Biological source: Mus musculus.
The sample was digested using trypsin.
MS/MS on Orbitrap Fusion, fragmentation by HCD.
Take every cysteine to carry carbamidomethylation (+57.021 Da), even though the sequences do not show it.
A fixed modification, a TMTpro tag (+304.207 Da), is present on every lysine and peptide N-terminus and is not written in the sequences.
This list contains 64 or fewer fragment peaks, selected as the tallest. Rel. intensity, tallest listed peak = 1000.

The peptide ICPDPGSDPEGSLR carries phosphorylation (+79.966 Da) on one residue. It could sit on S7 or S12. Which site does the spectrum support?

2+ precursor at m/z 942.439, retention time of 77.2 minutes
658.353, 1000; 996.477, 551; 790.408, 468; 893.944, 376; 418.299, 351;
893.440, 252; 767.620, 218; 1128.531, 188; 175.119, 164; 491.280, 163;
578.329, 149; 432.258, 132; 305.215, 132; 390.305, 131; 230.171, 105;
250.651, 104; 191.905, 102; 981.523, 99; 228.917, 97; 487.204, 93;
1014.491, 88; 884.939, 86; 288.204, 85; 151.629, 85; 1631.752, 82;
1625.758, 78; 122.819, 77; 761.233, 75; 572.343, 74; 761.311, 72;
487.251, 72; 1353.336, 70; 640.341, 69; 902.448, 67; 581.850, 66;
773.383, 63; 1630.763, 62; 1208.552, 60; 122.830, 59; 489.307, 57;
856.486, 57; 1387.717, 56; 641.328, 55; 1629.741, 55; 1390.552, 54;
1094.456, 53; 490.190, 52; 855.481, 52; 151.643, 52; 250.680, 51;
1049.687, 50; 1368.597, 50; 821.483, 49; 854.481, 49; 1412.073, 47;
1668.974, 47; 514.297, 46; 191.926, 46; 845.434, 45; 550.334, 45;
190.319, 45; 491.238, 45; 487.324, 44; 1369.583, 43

The site of modification is S7; the peptide is ICPDPGS[Phospho]DPEGSLR. Checked against y4+ at 432.258, y6+ at 658.353 and y7+ at 773.383: S7 fits, no fit for S12.

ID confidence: very likely
Fragment annotation:
175.12,y1+
288.20,y2+
305.22,intact tag
390.31,a1+
418.30,b1+
432.26,y4+
550.33,a2+
578.33,b2+
640.34,y6-H2O+
641.33,y6-NH3+
658.35,y6+
773.38,y7+
790.41,b4+
893.44,precursor-H3PO4++
893.94,precursor-H3PO4++ iso1
996.48,y10-H3PO4+
1094.46,y10+
1128.53,b8-H3PO4+
1208.55,y12-H3PO4+
1368.60,y13-H3PO4+